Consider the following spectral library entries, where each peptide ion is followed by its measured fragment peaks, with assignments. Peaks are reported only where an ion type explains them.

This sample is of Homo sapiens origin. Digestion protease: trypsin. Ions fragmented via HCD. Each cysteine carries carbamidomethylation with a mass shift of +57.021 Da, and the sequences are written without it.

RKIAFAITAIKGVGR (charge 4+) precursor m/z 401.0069
112.087 9 imm R-NH3
120.081 70 imm F
158.092 8 y1-NH3
175.119 50 y1
190.642 17 b3-H2O++
232.140 9 y2
250.153 9 y5-NH3++
258.666 11 y5++
285.204 10 b2
315.208 9 y6++
350.727 9 y7++
370.292 10 a3
388.230 100 y4
457.792 18 y9++
469.325 13 b4
493.310 18 y10++
516.322 69 y5
629.409 16 y6
687.426 11 b6
700.441 15 y7
801.494 18 y8
Assignment confidence: near certain, 99%